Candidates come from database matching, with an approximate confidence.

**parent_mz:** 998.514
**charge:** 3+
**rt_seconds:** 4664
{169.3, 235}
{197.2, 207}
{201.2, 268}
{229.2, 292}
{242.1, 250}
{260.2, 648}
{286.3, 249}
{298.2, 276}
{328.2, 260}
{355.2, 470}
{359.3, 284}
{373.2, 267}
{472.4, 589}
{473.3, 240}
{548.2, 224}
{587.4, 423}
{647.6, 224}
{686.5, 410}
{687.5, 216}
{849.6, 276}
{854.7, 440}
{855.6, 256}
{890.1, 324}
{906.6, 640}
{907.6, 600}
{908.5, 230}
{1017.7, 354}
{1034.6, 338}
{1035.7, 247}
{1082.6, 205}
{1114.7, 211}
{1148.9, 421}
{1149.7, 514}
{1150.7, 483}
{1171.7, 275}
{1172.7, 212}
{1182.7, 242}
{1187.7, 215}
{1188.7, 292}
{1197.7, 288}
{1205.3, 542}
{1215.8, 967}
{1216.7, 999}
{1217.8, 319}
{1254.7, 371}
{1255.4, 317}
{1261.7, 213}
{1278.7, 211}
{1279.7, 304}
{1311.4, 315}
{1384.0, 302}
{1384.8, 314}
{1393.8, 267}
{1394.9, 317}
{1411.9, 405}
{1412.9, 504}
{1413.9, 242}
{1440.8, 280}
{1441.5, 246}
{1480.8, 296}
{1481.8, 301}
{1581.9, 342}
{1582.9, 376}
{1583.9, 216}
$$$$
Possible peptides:
- IDGSLVIRPYTPVTSDEDQ(deam)GYVDLVIK (confidence 70%)
Matched peaks: 201.2 = a2, 229.2 = b2, 260.2 = y2, 286.3 = b3, 355.2 = b4-H2O, 359.3 = y3, 373.2 = b4, 472.4 = y4, 473.3 = y4 M+1, 587.4 = y5, 686.5 = y6, 687.5 = y6 M+1, 849.6 = y7, 854.7 = b8, 855.6 = b8 M+1, 890.1 = y16++, 906.6 = y8, 1035.7 = y9, 1114.7 = b10, 1148.9 = y20++, 1187.7 = a11, 1197.7 = b11-H2O, 1205.3 = y21++, 1215.8 = b11, 1254.7 = y22++, 1261.7 = b23++ or y11-H2O, 1279.7 = y11, 1311.4 = y23++, 1393.8 = b13-H2O, 1394.9 = y12, 1411.9 = b13, 1440.8 = y26++, 1481.8 = y13, 1582.9 = y14, 1583.9 = y14 M+1

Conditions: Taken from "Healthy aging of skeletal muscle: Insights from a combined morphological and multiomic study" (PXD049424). The sample was prepared from Homo sapiens. Recorded for this sample: material: skeletal muscle biopsy; clinical group: healthy (no neuromuscular disorder); extract: whole tissue protein lysate, tryptic digest. Digestion of the proteins employed trypsin. Run on Orbitrap Fusion Lumos, fragmented with HCD. Fragment m/z values are accurate only to about 0.5.